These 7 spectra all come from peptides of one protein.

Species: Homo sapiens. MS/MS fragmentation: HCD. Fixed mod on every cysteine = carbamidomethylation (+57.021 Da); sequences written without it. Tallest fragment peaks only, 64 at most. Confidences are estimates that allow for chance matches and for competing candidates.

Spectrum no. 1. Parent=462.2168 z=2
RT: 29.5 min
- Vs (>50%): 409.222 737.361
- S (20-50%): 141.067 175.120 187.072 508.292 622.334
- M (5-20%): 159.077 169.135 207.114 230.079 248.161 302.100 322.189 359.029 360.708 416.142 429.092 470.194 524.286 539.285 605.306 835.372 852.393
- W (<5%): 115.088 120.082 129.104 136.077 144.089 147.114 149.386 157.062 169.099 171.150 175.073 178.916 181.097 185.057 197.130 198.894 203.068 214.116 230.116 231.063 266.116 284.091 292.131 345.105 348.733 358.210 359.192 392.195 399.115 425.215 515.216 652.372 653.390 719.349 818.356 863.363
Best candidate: ADDNVSFR (confident, 99%)
Peak labels: 175.120: y1, 322.189: y2, 409.222: y3, 508.292: y4, 622.334: y5, 737.361: y6, 852.393: y7, 187.072: b2, 302.100: b3, 416.142: b4, 515.216: b5, 392.195: y3-NH3, 605.306: y5-NH3, 719.349: y6-H2O, 284.091: b3-H2O, 399.115: b4-NH3, 159.077: a2, 203.068: int(DD-CO), 230.079: int(DN), 231.063: int(DD), 345.105: int(DDN), 120.082: immonium F

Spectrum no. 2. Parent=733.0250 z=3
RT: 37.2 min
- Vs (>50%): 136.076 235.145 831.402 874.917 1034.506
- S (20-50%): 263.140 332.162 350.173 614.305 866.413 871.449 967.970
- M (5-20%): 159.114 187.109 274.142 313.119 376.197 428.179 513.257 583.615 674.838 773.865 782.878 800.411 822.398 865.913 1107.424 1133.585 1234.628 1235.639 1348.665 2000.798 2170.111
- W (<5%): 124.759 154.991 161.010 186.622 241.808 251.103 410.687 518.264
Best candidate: YVSVSPTN[Deamidated]NTVYASVTHSNR (confident, 98%)
Peak labels: 376.197: y3, 513.257: y4, 614.305: y5, 800.411: y7, 871.449: y8, 1034.506: y9, 1133.585: y10, 1234.628: y11, 1348.665: y12, 674.838: y12++, 782.878: y14++, 831.402: y15++, 874.917: y16++, 967.970: y18++, 263.140: b2, 350.173: b3, 773.865: y14-H2O++, 822.398: y15-H2O++, 865.913: y16-H2O++, 866.413: y16-NH3++, 332.162: b3-H2O, 518.264: b5-H2O, 235.145: a2, 159.114: int(VS-CO), 187.109: int(VS), 274.142: int(SVS), 428.179: int(PTN[Deamidated]N), 136.076: immonium Y, 1235.639: y11 isotope

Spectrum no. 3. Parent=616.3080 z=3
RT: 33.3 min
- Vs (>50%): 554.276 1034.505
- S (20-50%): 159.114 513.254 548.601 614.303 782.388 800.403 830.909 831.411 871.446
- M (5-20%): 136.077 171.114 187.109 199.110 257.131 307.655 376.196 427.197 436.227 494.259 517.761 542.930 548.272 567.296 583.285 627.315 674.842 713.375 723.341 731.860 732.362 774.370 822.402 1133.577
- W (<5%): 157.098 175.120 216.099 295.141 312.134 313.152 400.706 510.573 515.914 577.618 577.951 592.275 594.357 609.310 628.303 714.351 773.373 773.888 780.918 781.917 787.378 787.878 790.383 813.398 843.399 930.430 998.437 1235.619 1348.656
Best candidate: VSPTNNTVYASVTHSNR (confident, 99%)
Peak labels: 175.120: y1, 376.196: y3, 513.254: y4, 257.131: y4++, 614.303: y5, 307.655: y5++, 713.375: y6, 800.403: y7, 400.706: y7++, 871.446: y8, 436.227: y8++, 1034.505: y9, 517.761: y9++, 1133.577: y10, 567.296: y10++, 1348.656: y12, 674.842: y12++, 731.860: y13++, 782.388: y14++, 830.909: y15++, 554.276: y15+++, 583.285: y16+++, 187.109: b2, 714.351: b7, 609.310: y11-NH3++, 723.341: y13-NH3++, 773.373: y14-H2O++, 822.402: y15-NH3++, 159.114: a2, 171.114: int(PT-CO), 199.110: int(PT), 216.099: int(TN), 295.141: int(PTN-H2O), 313.152: int(PTN), 427.197: int(PTNN), 627.315: int(PTNNTV), 136.077: immonium Y, 732.362: y13++ isotope, 831.411: y15++ isotope

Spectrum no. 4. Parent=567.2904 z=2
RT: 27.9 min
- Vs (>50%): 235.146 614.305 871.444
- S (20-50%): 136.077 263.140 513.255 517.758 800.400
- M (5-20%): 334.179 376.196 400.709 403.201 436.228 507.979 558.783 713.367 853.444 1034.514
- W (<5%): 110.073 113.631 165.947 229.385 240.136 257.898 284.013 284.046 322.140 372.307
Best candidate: VYASVTHSNR (confident, 99%)
Peak labels: 376.196: y3, 513.255: y4, 614.305: y5, 713.367: y6, 800.400: y7, 400.709: y7++, 871.444: y8, 436.228: y8++, 1034.514: y9, 517.758: y9++, 263.140: b2, 334.179: b3, 853.444: y8-H2O, 403.201: b4-H2O, 235.146: a2, 558.783: p-NH3++, 322.140: int(YAS), 110.073: immonium H, 136.077: immonium Y

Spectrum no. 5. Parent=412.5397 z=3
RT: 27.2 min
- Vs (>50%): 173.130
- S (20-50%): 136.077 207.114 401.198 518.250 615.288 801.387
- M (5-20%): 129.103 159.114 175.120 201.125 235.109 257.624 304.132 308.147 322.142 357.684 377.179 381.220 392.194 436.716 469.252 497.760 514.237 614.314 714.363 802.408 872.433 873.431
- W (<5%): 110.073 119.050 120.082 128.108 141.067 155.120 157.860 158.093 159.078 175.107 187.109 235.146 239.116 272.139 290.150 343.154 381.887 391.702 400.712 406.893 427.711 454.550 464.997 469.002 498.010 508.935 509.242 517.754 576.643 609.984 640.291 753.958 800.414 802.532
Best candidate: TVYASVTHSN[Deamidated]R (confident, 99%)
Peak labels: 175.120: y1, 290.150: y2, 377.179: y3, 514.237: y4, 257.624: y4++, 615.288: y5, 308.147: y5++, 714.363: y6, 357.684: y6++, 801.387: y7, 401.198: y7++, 872.433: y8, 436.716: y8++, 518.250: y9++, 201.125: b2, 158.093: y1-NH3, 272.139: y2-H2O, 392.194: y7-H2O++, 427.711: y8-H2O++, 509.242: y9-H2O++, 173.130: a2, 141.067: int(AS-H2O), 159.078: int(AS), 159.114: int(SV-CO), 187.109: int(SV), 207.114: int(YA-CO), 235.109: int(YA), 239.116: int(TH), 304.132: int(YAS-H2O), 322.142: int(YAS), 110.073: immonium H, 136.077: immonium Y, 873.431: y8 isotope

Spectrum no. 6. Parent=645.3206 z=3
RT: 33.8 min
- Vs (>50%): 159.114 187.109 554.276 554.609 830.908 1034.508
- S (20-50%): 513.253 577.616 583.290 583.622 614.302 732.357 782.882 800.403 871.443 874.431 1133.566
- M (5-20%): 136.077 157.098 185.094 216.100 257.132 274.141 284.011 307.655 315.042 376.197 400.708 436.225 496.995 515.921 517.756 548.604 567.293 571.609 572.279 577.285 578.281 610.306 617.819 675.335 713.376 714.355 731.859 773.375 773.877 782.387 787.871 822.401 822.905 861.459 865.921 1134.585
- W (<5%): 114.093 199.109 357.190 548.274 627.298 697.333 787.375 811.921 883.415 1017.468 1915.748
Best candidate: SVSPTNNTVYASVTHSNR (confident, 99%)
Peak labels: 376.197: y3, 513.253: y4, 257.132: y4++, 614.302: y5, 307.655: y5++, 713.376: y6, 357.190: y6++, 800.403: y7, 400.708: y7++, 871.443: y8, 436.225: y8++, 1034.508: y9, 517.756: y9++, 1133.566: y10, 567.293: y10++, 617.819: y11++, 731.859: y13++, 782.387: y14++, 830.908: y15++, 554.276: y15+++, 874.431: y16++, 583.290: y16+++, 187.109: b2, 274.141: b3, 1017.468: y9-NH3, 773.375: y14-H2O++, 773.877: y14-NH3++, 822.401: y15-NH3++, 865.921: y16-NH3++, 883.415: b9-NH3, 159.114: a2, 157.098: int(SP-CO), 185.094: int(SP), 199.109: int(PT), 216.100: int(TN), 136.077: immonium Y, 554.609: y15+++ isotope, 583.622: y16+++ isotope, 732.357: y13++ isotope

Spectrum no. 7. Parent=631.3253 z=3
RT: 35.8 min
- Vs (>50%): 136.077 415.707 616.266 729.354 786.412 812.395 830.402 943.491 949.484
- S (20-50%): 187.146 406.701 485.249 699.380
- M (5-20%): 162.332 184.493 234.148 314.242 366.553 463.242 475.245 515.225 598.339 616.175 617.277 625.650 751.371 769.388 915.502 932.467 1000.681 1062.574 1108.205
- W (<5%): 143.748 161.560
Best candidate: RENDTITIYSTINHSK (confident, 99%)
Peak labels: 234.148: y2, 485.249: y4, 598.339: y5, 699.380: y6, 786.412: y7, 949.484: y8, 475.245: y8++, 1062.574: y9, 515.225: b4, 616.266: b5, 729.354: b6, 830.402: b7, 415.707: b7++, 943.491: b8, 769.388: y7-NH3, 932.467: y8-NH3, 812.395: b7-H2O, 406.701: b7-H2O++, 463.242: b8-H2O++, 915.502: a8, 625.650: p-NH3+++, 136.077: immonium Y

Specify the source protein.
SLAM family member 6 (SLAMF6, Q96DU3).

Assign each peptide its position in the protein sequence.
ADDNVSFR (158-165), YVSVSPTNNTVYASVTHSNR (274-293), SVSPTNNTVYASVTHSNR (276-293), VSPTNNTVYASVTHSNR (277-293), TVYASVTHSNR (283-293), VYASVTHSNR (284-293), RENDTITIYSTINHSK (301-316).

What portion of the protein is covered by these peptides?
44 out of 332 residues (13%).